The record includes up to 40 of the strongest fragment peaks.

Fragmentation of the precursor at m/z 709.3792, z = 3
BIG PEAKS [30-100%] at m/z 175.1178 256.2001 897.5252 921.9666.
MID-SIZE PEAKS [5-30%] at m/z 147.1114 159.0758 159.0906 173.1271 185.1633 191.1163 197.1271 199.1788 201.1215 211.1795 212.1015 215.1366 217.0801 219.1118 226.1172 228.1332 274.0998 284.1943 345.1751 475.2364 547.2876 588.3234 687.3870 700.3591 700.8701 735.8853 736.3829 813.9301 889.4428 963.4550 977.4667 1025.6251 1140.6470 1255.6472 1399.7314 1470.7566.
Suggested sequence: [Carbamidomethyl]-LLSEGVAGSDDKPLVIWNR
Certainty: 60%
Precursor neutral mass: 2125.116 Da
Ions assigned: 175.1178 y1, 475.2364 y3, 588.3234 y4, 687.3870 y5, 897.5252 y7, 1025.6251 y8, 1140.6470 y9, 1399.7314 y12, 700.3591 y12²⁺, 1470.7566 y13, 735.8853 y13²⁺, 813.9301 y15²⁺, 921.9666 y17²⁺, 284.1943 b2, 256.2001 a2, 173.1271 int(LS-CO), 201.1215 int(LS), 217.0801 int(SE), 228.1332 int(GVA), 274.0998 int(SEG), 159.0906 W immonium, 736.3829 y13²⁺ iso1

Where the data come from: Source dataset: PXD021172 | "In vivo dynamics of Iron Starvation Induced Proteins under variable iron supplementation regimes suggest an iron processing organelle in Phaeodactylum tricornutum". Sample: Phaeodactylum tricornutum. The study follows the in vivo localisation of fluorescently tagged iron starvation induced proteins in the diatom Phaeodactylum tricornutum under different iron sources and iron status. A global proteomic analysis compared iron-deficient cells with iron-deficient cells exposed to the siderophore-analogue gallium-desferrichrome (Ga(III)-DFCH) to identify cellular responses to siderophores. Experimental condition: material: cells. Protease: trypsin. Tandem mass spectra were obtained on Q Exactive Plus.